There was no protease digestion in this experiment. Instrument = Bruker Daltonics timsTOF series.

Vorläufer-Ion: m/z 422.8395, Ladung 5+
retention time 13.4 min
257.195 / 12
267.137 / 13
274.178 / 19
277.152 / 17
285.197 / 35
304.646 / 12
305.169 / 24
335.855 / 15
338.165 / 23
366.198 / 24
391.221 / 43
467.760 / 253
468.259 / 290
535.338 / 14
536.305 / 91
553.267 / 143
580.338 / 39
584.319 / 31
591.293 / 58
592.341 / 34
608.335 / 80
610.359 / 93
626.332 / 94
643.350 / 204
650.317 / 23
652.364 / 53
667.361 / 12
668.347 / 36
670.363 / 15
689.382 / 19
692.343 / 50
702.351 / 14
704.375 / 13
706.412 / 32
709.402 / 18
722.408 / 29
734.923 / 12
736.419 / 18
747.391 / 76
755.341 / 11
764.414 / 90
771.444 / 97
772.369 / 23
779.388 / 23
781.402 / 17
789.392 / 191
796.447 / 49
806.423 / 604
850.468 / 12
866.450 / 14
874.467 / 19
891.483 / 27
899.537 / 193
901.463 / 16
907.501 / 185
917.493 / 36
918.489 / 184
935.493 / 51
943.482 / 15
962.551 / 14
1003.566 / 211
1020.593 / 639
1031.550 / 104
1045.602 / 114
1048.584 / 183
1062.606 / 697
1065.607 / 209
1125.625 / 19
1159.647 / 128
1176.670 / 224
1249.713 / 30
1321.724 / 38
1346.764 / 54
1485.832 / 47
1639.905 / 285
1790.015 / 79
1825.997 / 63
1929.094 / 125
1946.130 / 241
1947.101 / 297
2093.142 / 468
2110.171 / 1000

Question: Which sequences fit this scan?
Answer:
#1 RKWHRNGIKKPRSQRY	near certain

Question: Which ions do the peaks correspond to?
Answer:
257.195  internal KK
285.197  b2
467.760  y7²⁺
468.259  b7²⁺
553.267  y4
580.338  b9-NH3²⁺
591.293  b4-NH3
608.335  b4
692.343  y5-NH3
747.391  b5-NH3
764.414  b5
789.392  y6-NH3
806.423  y6
907.501  a7
917.493  b7-H2O
918.489  b7-NH3
935.493  b7
1020.593  a8
1031.550  b8-NH3
1045.602  y8-NH3
1048.584  b8
1062.606  y8
1159.647  b9-NH3
1176.670  b9
1346.764  y11
1485.832  y12-NH3
1639.905  y13
1825.997  y14
1929.094  b15
2110.171  parent

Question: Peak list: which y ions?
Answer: y4, y6, y7, y8, y11, y13 and y14.

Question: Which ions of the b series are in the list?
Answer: b2, b4, b5, b7, b8, b9 and b15.

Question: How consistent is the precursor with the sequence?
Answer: Using the theoretical m/z of 422.8459, one obtains an error of -15.2 ppm.